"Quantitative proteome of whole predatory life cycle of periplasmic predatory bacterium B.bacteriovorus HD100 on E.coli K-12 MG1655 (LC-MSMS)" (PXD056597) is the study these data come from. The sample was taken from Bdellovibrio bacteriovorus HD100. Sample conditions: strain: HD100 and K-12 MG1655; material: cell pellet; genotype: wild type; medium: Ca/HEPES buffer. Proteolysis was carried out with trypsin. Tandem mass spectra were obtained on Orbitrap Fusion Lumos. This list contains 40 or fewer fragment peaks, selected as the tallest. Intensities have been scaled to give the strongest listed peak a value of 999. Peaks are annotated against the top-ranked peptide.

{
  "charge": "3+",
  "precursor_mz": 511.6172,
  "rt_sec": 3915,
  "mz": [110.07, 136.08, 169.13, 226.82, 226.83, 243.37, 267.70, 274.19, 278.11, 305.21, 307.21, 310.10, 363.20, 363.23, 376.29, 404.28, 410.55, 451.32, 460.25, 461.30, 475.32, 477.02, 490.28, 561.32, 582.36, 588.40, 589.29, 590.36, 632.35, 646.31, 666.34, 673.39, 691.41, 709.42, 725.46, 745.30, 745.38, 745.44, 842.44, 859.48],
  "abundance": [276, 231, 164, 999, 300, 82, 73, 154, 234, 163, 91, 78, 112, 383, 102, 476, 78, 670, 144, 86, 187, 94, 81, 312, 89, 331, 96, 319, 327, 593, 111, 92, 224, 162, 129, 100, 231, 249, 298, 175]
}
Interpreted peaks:
| m/z | ion |
|---|---|
| 274.19 | y2 |
| 305.21 | whole tag |
| 376.29 | a1 |
| 404.28 | b1 |
| 460.25 | y4 |
| 589.29 | y5 |
| 590.36 | b2 |
| 646.31 | y6 |
| 673.39 | b3-18 |
| 691.41 | b3 |
| 745.38 | y7 |
| 842.44 | y8 |
Peptide matches: {"[TMTpro]-VWTPVGEGEVR": "99%"}
Modified residues: a TMTpro tag on the N-terminus; Precursor mass error: -1.4 ppm; Bond coverage: 8 of 10; Protein: UDP-N-acetylmuramoyl-L-alanyl-D-glutamate--2,6-diaminopimelate ligase (murE, Q6MIF4); Location: 285-295; Protein's organism: Bdellovibrio bacteriovorus